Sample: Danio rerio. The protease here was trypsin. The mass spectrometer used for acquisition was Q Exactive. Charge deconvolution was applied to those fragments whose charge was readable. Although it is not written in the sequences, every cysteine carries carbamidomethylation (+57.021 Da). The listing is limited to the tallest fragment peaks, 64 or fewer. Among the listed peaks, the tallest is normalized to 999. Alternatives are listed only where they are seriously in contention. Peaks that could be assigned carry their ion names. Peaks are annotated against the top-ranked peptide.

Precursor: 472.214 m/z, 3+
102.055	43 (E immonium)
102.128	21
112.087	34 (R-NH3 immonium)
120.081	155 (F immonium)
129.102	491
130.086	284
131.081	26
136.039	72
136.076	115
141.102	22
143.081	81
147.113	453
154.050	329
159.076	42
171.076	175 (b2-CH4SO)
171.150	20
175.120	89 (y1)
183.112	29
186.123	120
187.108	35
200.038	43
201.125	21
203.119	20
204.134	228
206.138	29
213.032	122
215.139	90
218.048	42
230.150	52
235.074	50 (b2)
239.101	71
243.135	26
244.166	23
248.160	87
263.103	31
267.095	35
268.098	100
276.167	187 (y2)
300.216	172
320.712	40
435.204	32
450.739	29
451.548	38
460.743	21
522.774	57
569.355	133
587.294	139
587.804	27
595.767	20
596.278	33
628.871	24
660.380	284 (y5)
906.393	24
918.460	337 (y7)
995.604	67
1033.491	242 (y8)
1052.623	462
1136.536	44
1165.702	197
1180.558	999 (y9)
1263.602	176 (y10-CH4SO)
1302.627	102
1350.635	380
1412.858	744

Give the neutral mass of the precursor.
1413.620 Da, which is the difference m/z − 1.00728 multiplied by 3.

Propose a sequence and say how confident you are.
1) SM[Oxidation]FDEEVRETR (confidence 0.99)